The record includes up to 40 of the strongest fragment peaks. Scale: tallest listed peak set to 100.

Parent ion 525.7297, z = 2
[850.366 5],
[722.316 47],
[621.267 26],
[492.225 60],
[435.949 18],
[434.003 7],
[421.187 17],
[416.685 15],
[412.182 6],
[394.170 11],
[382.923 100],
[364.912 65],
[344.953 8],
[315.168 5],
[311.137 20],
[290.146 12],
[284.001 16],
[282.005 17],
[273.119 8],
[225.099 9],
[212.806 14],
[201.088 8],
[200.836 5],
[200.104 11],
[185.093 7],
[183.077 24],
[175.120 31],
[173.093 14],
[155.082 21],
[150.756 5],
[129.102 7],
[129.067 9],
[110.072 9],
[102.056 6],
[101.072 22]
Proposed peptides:
* EAQTEAMDR (confident)
Theoretical neutral mass: 1049.4448 Da
Backbone bonds with an ion: 7 of 8
Protein: Putative formate dehydrogenase YrhE (yrhE, Q795Y4)
Position in protein: 84-92
Species: Bacillus subtilis
Order not shown by the fragments: E1-A2
Fragment annotation:
- 492.225: y4
- 722.316: y6
- 175.120: y1
- 621.267: y5
- 183.077: b2-H2O
- 101.072: imm(Q)
- 311.137: y5^2+
- 421.187: y3
- 416.685: y7-H2O^2+
- 173.093: a2
- 290.146: y2
- 200.104: int AQ
- 273.119: y2-NH3
- 201.088: b2
- 412.182: b4-H2O
- 102.056: a1
- 850.366: y7

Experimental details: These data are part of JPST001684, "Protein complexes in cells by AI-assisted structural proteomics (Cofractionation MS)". The origin of the sample is Bacillus subtilis subsp. subtilis str. 168. Conditions of this sample: strain: 168. Digestion enzyme: trypsin. Instrument used: Q Exactive.